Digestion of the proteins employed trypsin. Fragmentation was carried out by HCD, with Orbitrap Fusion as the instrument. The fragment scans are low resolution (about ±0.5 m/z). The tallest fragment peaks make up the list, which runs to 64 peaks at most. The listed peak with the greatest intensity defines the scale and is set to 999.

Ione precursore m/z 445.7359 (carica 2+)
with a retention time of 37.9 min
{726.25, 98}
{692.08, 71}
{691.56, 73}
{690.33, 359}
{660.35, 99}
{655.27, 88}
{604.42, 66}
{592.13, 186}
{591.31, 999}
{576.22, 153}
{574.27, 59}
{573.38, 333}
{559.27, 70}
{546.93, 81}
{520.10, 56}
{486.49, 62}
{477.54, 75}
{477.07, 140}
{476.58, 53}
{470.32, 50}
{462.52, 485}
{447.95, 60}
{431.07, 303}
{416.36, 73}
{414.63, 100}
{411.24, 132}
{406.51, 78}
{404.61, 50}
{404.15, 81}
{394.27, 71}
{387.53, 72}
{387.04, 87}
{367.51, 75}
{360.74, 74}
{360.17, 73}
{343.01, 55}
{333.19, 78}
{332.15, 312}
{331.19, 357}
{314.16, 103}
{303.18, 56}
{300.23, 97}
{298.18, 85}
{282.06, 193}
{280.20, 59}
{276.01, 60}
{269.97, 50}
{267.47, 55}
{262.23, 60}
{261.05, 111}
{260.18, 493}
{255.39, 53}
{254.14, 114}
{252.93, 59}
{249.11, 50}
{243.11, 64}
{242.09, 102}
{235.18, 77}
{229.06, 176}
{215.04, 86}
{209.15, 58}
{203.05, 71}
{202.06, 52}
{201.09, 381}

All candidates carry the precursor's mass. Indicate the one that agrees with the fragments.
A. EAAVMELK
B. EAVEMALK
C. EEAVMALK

Answer: B
The b and y ion matches total 5 for A, 7 for B and 3 for C.

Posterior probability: 99%
Peak identities:
* 201.09 = b_2
* 242.09 = y_2-H2O
* 260.18 = y_2
* 282.06 = b_3-H2O
* 300.23 = b_3
* 314.16 = y_3-NH3
* 331.19 = y_3
* 411.24 = b_4-H2O
* 591.31 = y_5
* 592.13 = y_5 M+1
* 690.33 = y_6
* 726.25 = b_7-H2O